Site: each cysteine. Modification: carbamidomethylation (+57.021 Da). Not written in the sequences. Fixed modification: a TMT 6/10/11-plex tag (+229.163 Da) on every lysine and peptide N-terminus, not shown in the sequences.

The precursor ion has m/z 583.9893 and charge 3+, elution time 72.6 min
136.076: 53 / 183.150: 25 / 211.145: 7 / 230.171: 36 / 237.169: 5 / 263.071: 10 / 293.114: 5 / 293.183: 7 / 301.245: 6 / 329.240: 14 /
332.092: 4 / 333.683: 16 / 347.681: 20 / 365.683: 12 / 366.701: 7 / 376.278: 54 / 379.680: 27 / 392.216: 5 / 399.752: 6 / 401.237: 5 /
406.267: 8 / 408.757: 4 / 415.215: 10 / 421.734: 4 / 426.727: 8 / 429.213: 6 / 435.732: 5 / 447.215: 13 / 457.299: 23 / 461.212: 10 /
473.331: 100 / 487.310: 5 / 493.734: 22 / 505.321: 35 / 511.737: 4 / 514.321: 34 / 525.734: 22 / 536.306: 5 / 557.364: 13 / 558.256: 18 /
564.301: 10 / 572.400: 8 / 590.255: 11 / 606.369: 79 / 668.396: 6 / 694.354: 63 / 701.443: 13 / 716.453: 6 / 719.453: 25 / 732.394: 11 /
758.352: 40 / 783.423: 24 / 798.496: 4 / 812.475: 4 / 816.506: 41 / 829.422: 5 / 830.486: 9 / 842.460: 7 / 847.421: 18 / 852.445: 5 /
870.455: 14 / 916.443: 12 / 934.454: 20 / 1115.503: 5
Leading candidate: VQGAM(+15.99)DSPLTEK (0.99)
Monoisotopic mass: 1748.9384 Da
Cleavages seen: 10 of 11
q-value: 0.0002
Organism: Desulfitobacterium hafniense
Residues the ladder does not order: A4-M5
Marked peaks:
| m/z | ion |
|---|---|
| 376.278 | y1 +K |
| 505.321 | y2 +E |
| 606.369 | y3 +T |
| 719.453 | y4 +L |
| 816.506 | y5 +P |
| 408.757 | y5++ |
| 329.240 | b1 +V |
| 457.299 | b2 +Q |
| 514.321 | b3 +G |
| 732.394 | b5 +AM(+15.99) |
| 847.421 | b6 +D |
| 934.454 | b7 +S |
| 487.310 | y2-H2O |
| 701.443 | y4-H2O |
| 798.496 | y5-H2O |
| 399.752 | y5-H2O++ |
| 668.396 | b5-CH4SO |
| 783.423 | b6-CH4SO |
| 870.455 | b7-CH4SO |
| 916.443 | b7-H2O |
| 301.245 | a1 |
| 230.171 | whole tag |

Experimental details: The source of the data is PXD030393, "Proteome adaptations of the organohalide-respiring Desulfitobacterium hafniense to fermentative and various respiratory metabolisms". The specimen is from Desulfitobacterium hafniense DCB-2. Sample conditions: strain: DCB-2; material: cells; extract: OFF-Gel peptide fraction; fraction: 02. The proteins had been digested by trypsin. Spectra were acquired by HCD fragmentation; the instrument was Orbitrap Fusion Lumos.